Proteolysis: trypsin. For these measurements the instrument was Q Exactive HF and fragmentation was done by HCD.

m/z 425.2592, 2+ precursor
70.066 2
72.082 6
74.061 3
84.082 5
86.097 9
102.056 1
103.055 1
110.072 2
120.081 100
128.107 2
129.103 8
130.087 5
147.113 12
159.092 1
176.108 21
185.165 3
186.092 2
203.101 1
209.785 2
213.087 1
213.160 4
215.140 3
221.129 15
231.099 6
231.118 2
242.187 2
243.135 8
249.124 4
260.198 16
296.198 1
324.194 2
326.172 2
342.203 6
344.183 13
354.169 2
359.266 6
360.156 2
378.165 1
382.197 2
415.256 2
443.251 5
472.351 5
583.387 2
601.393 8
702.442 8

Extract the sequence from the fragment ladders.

With m/z 425.2592 and charge 2+, the precursor has a neutral mass of 848.504 Da.

Beginning at water plus a proton (19.018), read the y ions from the C-terminus:
y1 147.113: +128.095 = K
y2 260.198: +113.085 = L/I
y3 359.266: +99.068 = V
y4 472.351: +113.085 = L/I
y5 601.393: +129.042 = E
y6 702.442: +101.049 = T
The whole peptide (MH+) lies 147.07 above the last y ion, matching F

b fragments, read from the N-terminus, starting with one proton (1.007):
b2 249.124: +248.117 = a mass that would fit F + T
b3 378.165: +129.041 = E

Peptide: FTELVLK | calculated mass: 848.501 Da. The ladders do not distinguish L from I.

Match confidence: 0.99
Ions assigned: 72.08 imm(V) | 74.06 imm(T) | 84.08 imm(K-NH3) | 86.10 imm(L/I) | 102.06 imm(E) | 120.08 imm(F) | 129.10 y1-H2O | 130.09 y1-NH3 | 147.11 y1 | 185.17 internal LV-CO | 213.09 internal TE-H2O | 213.16 internal LV | 215.14 internal EL-CO | 221.13 a2 | 231.10 internal TE | 242.19 y2-H2O | 243.14 internal EL | 249.12 b2 | 260.20 y2 | 324.19 internal ELV-H2O | 326.17 internal TEL-H2O | 342.20 internal ELV | 344.18 internal TEL | 359.27 y3 | 360.16 b3-H2O | 378.17 b3 | 443.25 internal TELV | 472.35 y4 | 583.39 y5-H2O | 601.39 y5 | 702.44 y6